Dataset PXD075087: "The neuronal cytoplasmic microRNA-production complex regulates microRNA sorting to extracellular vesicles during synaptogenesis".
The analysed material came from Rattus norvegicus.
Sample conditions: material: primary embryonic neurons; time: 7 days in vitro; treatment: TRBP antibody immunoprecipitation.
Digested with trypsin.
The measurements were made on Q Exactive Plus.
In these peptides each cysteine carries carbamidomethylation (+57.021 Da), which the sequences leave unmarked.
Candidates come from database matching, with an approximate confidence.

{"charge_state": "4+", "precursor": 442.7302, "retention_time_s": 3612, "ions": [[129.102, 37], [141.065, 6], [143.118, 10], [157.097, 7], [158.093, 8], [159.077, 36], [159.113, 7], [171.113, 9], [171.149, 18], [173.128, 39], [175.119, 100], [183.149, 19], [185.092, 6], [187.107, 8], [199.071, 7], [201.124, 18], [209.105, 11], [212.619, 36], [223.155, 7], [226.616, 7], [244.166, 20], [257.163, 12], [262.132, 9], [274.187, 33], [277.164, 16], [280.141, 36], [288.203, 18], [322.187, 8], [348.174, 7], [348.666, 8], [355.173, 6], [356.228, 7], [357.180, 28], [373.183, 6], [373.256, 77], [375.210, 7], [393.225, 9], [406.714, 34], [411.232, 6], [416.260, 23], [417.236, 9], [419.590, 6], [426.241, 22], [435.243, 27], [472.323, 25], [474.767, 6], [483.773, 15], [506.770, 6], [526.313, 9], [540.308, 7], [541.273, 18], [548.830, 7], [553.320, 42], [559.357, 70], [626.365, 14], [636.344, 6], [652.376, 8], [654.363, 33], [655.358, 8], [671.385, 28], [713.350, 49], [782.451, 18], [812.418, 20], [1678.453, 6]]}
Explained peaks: 175.119 (y1 +R), 288.203 (y2 +I), 416.260 (y3 +Q), 553.320 (y4 +H), 277.164 (y4++), 713.350 (y5 +C), 357.180 (y5++), 812.418 (y6 +V), 406.714 (y6++), 506.770 (y8++ +SL), 280.141 (b3 +AAH), 393.225 (b4 +I), 158.093 (y1-NH3), 348.666 (y5-NH3++), 262.132 (b3-H2O), 375.210 (b4-H2O), 322.187 (internal AHI)
First choice: AAHIFSESLVCHQIR (confidence 0.99)
PTMs: only the fixed ones | Theoretical neutral mass: 1766.8886 Da | Error: +1.7 ppm | Bonds covered: 9 of 14 | Protein: Unconventional myosin-Ib (Myo1b, Q05096) | Protein positions: 603-617 | Taxon: Rattus norvegicus | Neutral mass: 1766.892 Da
Probably mixed in: ERSPALKSPLQSVVVR, charge 4, m/z 442.26; its peaks: 274.187 (y2), 373.183 (b3), 373.256 (y3), 472.323 (y4), 541.273 (b5), 559.357 (y5), 782.451 (b7)